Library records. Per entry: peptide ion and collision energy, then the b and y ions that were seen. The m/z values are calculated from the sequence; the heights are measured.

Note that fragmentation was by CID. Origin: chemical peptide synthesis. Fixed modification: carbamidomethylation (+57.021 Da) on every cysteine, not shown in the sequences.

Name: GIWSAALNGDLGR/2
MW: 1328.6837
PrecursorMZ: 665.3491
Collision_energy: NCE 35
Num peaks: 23
232.1404 19 y2
345.2245 19 y3
357.1921 7 b3
444.2242 10 b4
460.2514 15 y4
487.2567 2 y10 2+
515.2612 21 b5
517.2729 70 y5
580.2964 83 y11 2+
586.2984 49 b6
631.3158 100 y6
636.8384 2 y12 2+
699.3824 64 b7
744.3999 74 y7
813.4254 28 b8
815.4370 100 y8
870.4468 12 b9
886.4741 26 y9
973.5061 29 y10
985.4738 15 b10
1098.5579 27 b11
1155.5793 6 b12
1159.5854 5 y11

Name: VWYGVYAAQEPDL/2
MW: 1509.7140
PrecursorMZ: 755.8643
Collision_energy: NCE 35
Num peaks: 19
247.1288 4 y2
286.1550 8 b2
344.1816 34 y3
449.2183 8 b3
473.2242 22 y4
506.2398 11 b4
601.2828 27 y5
605.3082 73 b5
672.3199 62 y6
743.3570 49 y7
768.3715 29 b6
839.4086 44 b7
906.4203 100 y8
910.4457 25 b8
1005.4888 4 y9
1038.5044 38 b9
1062.5103 16 y10
1167.5470 59 b10
1379.6266 3 b12

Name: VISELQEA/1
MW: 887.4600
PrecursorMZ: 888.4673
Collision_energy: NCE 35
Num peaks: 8
347.1561 7 y3
429.2344 11 b4
460.2402 5 y4
542.3184 16 b5
589.2828 3 y5
670.3770 44 b6
676.3148 16 y6
799.4196 100 b7

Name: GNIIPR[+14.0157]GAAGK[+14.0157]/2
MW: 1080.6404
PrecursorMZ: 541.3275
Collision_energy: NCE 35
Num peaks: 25
161.1284 2 y1
172.0717 18 b2
218.1499 6 y2
285.1557 44 b3
289.1870 4 y3
333.2083 1 b6 2+
342.7112 23 y7 2+
360.2242 2 y4
397.2376 4 b8 2+
398.2398 6 b4
399.2532 22 y8 2+
417.2456 11 y5
432.7561 2 b9 2+
455.7953 24 y9 2+
495.2926 2 b5
512.8167 13 y10 2+
587.3624 2 y6
665.4093 4 b6
684.4152 100 y7
722.4308 2 b7
793.4679 5 b8
797.4992 26 y8
864.5050 11 b9
910.5833 5 y9
921.5265 18 b10

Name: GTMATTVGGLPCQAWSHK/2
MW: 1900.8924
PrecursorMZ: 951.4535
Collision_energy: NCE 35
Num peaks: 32
371.2037 4 y3
462.2017 2 b5
557.2831 5 y4
563.2494 5 b6
563.7767 2 y9 2+
620.7982 2 y11 2+
628.3202 4 y5
662.3178 3 b7
719.3392 2 b8
720.8563 4 y13 2+
756.3787 6 y6
771.3801 8 y14 2+
776.3607 3 b9
806.8987 9 y15 2+
872.4189 8 y16 2+
878.4007 4 b17 2+
889.4448 7 b10
916.4094 4 y7
922.9427 4 y17 2+
1013.4622 100 y8
1126.5463 9 y9
1146.5282 2 b12
1183.5677 22 y10
1240.5891 86 y11
1274.5868 1 b13
1339.6576 16 y12
1345.6239 2 b14
1440.7052 8 y13
1531.7032 3 b15
1541.7529 4 y14
1618.7352 1 b16
1755.7942 1 b17

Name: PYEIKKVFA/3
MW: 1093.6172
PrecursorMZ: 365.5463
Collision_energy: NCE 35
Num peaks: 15
237.1234 6 y2
261.1234 24 b2
296.6945 3 y5 2+
336.1918 19 y3
353.2365 100 y6 2+
380.2236 3 b6 2+
390.1660 46 b3
417.7578 5 y7 2+
429.7578 12 b7 2+
464.2867 17 y4
499.2895 68 y8 2+
503.2500 46 b4
592.3817 9 y5
631.3450 1 b5
705.4658 3 y6

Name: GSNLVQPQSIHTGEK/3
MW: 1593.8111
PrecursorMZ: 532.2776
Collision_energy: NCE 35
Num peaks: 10
259.1037 4 b3
372.1878 16 b4
471.2562 7 b5
498.7591 16 y9 2+
562.7884 21 y10 2+
599.3148 1 b6
612.3226 100 y11 2+
668.8646 15 y12 2+
725.8860 22 y13 2+
996.5109 2 y9

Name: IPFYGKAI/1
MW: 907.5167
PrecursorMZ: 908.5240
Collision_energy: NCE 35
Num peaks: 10
331.2340 3 y3
358.2125 5 b3
388.2554 5 y4
521.2758 12 b4
551.3188 19 y5
578.2973 11 b5
698.3872 12 y6
706.3923 100 b6
777.4294 64 b7
795.4399 27 y7

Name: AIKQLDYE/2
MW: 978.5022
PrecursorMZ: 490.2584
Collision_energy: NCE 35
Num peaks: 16
148.0604 11 y1
185.1284 19 b2
311.1237 41 y2
313.2234 3 b3
335.2001 1 b6 2+
416.7318 16 b7 2+
426.1507 32 y3
441.2820 8 b4
454.7398 6 y7 2+
539.2347 6 y4
554.3661 41 b5
667.2933 16 y5
669.3930 46 b6
795.3883 100 y6
832.4564 46 b7
908.4724 1 y7

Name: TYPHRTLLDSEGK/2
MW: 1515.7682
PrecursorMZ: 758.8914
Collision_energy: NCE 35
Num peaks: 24
420.2089 29 y4
431.7295 1 y8 2+
491.7771 1 b8 2+
499.2299 2 b4
535.2358 8 y5
549.2905 3 b9 2+
578.3094 1 y10 2+
592.8066 1 b10 2+
626.8359 100 y11 2+
648.3199 7 y6
655.3311 4 b5
657.3279 5 b11 2+
685.8386 6 b12 2+
708.3675 4 y12 2+
862.4517 4 y8
869.4628 5 b7
982.5469 11 b8
1018.5527 4 y9
1097.5739 44 b9
1155.6117 2 y10
1184.6058 2 b10
1252.6644 10 y11
1313.6484 12 b11
1370.6699 4 b12

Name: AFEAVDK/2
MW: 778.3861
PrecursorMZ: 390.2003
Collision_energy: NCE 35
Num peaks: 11
219.1128 35 b2
262.1397 3 y2
348.1554 6 b3
354.6818 5 y6 2+
361.2082 5 y3
419.1925 3 b4
432.2453 20 y4
518.2609 2 b5
561.2878 100 y5
633.2878 2 b6
708.3563 4 y6